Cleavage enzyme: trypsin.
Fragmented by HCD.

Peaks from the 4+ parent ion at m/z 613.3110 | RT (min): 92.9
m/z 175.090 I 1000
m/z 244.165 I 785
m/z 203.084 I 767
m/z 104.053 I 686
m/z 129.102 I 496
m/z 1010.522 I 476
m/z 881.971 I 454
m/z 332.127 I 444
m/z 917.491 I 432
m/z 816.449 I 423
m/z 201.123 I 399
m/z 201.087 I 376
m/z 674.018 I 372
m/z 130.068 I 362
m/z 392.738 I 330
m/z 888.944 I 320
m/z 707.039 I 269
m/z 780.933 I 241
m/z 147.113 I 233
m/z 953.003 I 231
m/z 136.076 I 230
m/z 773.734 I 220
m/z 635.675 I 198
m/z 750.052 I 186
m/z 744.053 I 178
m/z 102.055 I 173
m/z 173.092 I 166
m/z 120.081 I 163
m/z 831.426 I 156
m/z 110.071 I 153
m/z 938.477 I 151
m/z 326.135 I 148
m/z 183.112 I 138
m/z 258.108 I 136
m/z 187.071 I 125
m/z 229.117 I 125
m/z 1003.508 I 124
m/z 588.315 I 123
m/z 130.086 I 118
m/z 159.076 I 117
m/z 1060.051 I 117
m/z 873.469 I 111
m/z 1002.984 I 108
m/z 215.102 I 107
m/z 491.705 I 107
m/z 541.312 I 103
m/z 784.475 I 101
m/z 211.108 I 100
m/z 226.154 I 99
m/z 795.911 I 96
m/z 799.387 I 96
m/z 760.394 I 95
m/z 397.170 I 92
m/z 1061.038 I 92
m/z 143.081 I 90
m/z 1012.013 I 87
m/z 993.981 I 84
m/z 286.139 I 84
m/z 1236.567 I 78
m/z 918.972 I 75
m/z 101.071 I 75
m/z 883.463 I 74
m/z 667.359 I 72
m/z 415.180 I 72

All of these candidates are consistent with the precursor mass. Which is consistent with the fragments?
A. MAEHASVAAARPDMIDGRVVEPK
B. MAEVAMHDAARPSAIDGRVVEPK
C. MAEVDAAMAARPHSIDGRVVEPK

Candidate C. Matching the b and y ions to the spectrum gives 10 for A, 12 for B and 20 for C.

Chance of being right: 99%
Peak assignments: 102.06 -> imm E | 104.05 -> imm M | 110.07 -> imm H | 129.10 -> y1-H2O | 130.09 -> y1-NH3 | 143.08 -> int(AA) | 147.11 -> y1 | 159.08 -> int(DA-CO) | 173.09 -> int(AE-CO) | 175.09 -> a2 | 183.11 -> int(SI-H2O) | 187.07 -> int(DA) | 201.09 -> int(AE) | 201.12 -> int(SI) | 203.08 -> b2 | 211.11 -> int(EV-H2O) | 215.10 -> int(VD) | 226.15 -> y2-H2O | 229.12 -> int(EV) | 244.17 -> y2 | 258.11 -> int(DAA) | 286.14 -> int(VDA) | 332.13 -> b3 | 392.74 -> y7^2 | 415.18 -> int(AEVD) | 588.32 -> y16^3 | 635.68 -> y18^3 | 667.36 -> y12^2 | 674.02 -> y19^3 | 707.04 -> y20^3 | 750.05 -> y21^3 | 773.73 -> y22^3 | 780.93 -> y14^2 | 784.48 -> y7 | 816.45 -> y15^2 | 881.97 -> y16^2 | 917.49 -> y17^2 | 953.00 -> y18^2 | 1010.52 -> y19^2 | 1060.05 -> y20^2